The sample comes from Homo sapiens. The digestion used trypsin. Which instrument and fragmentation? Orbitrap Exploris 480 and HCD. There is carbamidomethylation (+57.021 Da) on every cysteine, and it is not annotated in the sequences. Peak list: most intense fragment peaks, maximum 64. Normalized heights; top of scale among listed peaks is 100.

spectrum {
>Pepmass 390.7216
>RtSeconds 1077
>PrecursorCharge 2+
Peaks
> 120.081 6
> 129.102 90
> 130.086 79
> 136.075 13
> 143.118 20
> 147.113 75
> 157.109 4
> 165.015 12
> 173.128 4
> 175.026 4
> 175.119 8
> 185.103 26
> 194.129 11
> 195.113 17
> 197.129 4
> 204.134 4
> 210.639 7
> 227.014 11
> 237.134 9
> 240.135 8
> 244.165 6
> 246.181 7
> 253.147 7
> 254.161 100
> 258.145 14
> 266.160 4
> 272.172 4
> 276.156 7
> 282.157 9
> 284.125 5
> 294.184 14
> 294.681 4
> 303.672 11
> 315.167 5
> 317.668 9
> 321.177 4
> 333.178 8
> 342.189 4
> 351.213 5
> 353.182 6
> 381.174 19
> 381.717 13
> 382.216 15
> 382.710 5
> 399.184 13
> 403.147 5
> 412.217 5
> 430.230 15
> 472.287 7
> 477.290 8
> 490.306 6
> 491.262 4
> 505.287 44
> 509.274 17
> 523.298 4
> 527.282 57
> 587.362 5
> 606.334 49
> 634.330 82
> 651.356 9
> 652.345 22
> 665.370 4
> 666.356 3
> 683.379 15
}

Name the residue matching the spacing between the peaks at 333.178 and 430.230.
The observed gap, 97.052, agrees with the residue mass of proline (P), 97.053.

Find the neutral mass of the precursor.
779.429 Da; that is (m/z − 1.00728) times 2.

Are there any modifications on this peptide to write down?
No, there is none to report.

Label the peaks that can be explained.
mz,ion
254.161,b2
129.102,y1-H2O
634.330,b6
130.086,y1-NH3
147.113,y1
527.282,y5
606.334,a6
505.287,b5
381.174,int(PPGE)
195.113,int(PP)
509.274,y5-H2O
430.230,y4
683.379,y6
258.145,y2-H2O
381.717,p-H2O^2
237.134,b2-NH3
317.668,b6^2
333.178,y3
477.290,a5
253.147,b5^2
276.156,y2
315.167,y3-H2O
351.213,b3
284.125,int(PGE)
412.217,y4-H2O
665.370,y6-H2O
666.356,y6-NH3

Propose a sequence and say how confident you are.
PRPPGEK (confidence 0.99)